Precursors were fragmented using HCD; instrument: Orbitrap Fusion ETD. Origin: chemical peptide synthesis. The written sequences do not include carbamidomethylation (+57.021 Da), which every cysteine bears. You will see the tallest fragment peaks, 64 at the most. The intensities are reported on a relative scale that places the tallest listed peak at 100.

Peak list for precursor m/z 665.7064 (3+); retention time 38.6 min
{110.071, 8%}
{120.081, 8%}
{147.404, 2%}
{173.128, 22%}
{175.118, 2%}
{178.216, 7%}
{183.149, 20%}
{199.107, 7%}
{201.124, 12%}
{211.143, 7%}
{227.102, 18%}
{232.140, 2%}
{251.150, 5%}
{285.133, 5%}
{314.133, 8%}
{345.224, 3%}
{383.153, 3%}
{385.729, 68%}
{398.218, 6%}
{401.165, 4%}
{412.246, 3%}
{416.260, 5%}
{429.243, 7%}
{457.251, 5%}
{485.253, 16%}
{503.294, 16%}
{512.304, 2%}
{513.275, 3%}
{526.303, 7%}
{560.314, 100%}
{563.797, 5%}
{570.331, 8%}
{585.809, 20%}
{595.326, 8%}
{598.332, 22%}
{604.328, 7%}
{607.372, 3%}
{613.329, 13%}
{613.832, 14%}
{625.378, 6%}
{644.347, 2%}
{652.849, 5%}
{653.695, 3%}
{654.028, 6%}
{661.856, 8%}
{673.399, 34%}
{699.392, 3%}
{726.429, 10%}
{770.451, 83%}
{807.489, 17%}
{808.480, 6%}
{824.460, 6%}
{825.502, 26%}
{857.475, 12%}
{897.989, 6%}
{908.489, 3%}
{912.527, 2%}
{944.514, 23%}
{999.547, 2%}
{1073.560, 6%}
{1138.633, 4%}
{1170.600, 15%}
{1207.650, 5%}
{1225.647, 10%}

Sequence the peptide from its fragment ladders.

For the precursor at m/z 665.7064 in charge state 3+, the neutral mass is 1994.097 Da.

Start at 19.018 (water plus a proton) and follow the y series from the C-terminus:
y1 175.118: +156.100 = R
y2 232.140: +57.022 = G
y3 345.224: +113.084 = L/I
y4 416.260: +71.036 = A
y5 503.294: +87.034 = S
y6 560.314: +57.020 = G
y7 673.399: +113.085 = L/I
y8 770.451: +97.052 = P
y9 857.475: +87.024 = S
y10 944.514: +87.039 = S
y11 1073.560: +129.046 = E
y12 1170.600: +97.040 = P
Step from the last y ion to MH+: 824.50 = an unresolved gap

b ions in order from the N-terminus, measured from a proton (1.007):
b2 201.124: +200.117 = possibly L/I + S, or T + V (order not shown)
b4 485.253: +284.129 = possibly F + H (order not shown)
b5 598.332: +113.079 = L/I
b6 726.429: +128.097 = K
b7 825.502: +99.073 = V
b 1138.633: +313.131 = an unresolved gap
b 1225.647: +87.014 = S

Reading, N- to C-terminus: {200.117}{284.129}LKVPESSPLGSALGR (unresolved stretches are given as masses). Any L could be I.

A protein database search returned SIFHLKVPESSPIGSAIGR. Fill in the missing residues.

SI accounts for the 200.117 gap (calc. 200.116).
FH accounts for the 284.129 gap (calc. 284.127).
Peptide mass: 1994.095 Da (calculated).

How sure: firm
Explained peaks: 110.071: H immonium, 120.081: F immonium, 173.128: a2, 175.118: y1, 183.149: internal PI-CO, 199.107: internal PE-CO, 201.124: b2, 211.143: internal PI, 227.102: internal PE, 232.140: y2, 251.150: internal HL, 285.133: internal FH, 314.133: internal PES, 345.224: y3, 385.729: y8++, 398.218: internal IFH, 401.165: internal PESS, 416.260: y4, 429.243: y9++, 457.251: a4, 485.253: b4, 503.294: y5, 526.303: b9++, 560.314: y6, 570.331: a5, 585.809: y12++, 598.332: b5, 604.328: b11-H2O++, 613.329: b11++, 613.832: b11++ M+1, 652.849: b12-H2O++, 661.856: b12++, 673.399: y7, 699.392: y14++, 726.429: b6, 770.451: y8, 807.489: b7-H2O, 808.480: b7-NH3, 824.460: y16++, 825.502: b7, 857.475: y9, 897.989: y17++, 944.514: y10, 1073.560: y11, 1138.633: b10, 1170.600: y12, 1207.650: b11-H2O, 1225.647: b11